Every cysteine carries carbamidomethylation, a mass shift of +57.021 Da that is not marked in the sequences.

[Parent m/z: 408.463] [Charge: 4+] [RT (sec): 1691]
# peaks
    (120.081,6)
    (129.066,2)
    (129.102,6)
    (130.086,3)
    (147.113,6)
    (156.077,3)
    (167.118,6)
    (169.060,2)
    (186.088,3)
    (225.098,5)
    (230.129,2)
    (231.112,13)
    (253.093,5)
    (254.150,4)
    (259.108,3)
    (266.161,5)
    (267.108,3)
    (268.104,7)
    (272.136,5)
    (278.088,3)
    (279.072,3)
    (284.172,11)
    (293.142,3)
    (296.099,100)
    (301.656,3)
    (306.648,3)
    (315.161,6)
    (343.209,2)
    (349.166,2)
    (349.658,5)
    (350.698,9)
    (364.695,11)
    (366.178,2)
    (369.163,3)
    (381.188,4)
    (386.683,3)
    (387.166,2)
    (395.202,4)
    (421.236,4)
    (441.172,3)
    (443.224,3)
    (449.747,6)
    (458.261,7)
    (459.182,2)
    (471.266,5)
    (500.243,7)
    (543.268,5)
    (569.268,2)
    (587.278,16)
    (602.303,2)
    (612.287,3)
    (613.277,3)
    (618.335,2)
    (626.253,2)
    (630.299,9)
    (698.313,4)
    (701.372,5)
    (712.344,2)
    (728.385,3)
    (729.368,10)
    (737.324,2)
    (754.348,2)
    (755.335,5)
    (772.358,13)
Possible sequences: {"QFQRSVIGQSSEHK": "90%"}
Molecular formula: C69H111N23O23
Theoretical neutral mass: 1629.8223 Da
Intensity explained: 44%
Cleavages seen: 6 of 13
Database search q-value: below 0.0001
Protein: Structural maintenance of chromosomes protein (LOC113502179, A0A7E5WFC3)
Species: Trichoplusia ni
Measured neutral mass: 1629.823 Da
Stretches of unproven order: Q1-V6, G8-Q9, S11-E12
Peak labels: 120.08 = Imm-F | 129.10 = y1-H2O | 130.09 = y1-NH3 | 147.11 = y1 | 259.11 = b2-NH3 | 266.16 = y2-H2O | 272.14 = b4-NH3²⁺ | 284.17 = y2 | 315.16 = b5-H2O²⁺ | 343.21 = int(RSV) | 349.17 = y6-H2O²⁺ | 349.66 = y6-NH3²⁺ | 364.70 = b6-H2O²⁺ | 386.68 = y7²⁺ | 387.17 = b3-NH3 | 395.20 = y3-H2O | 421.24 = b7-H2O²⁺ | 441.17 = int(SSEH) | 443.22 = y8²⁺ | 449.75 = b8-H2O²⁺ | 471.27 = int(QRSV) | 500.24 = y4 | 543.27 = b4-NH3 | 569.27 = y5-H2O | 587.28 = y5 | 630.30 = b5-NH3 | 698.31 = y6-NH3 | 728.39 = b6-H2O | 729.37 = b6-NH3 | 754.35 = y7-H2O | 755.34 = y7-NH3 | 772.36 = y7

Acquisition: The sample under study is from Trichoplusia ni. Sample conditions: strain: High Five cells; material: purified recombinant human UBR4/KCMF1/CALM1 complex with copurified insect proteins; extract: HisTrap affinity and size-exclusion purification. Proteolytic enzyme: trypsin. The measurements used Orbitrap Exploris 480 as the mass spectrometer and HCD for fragmentation.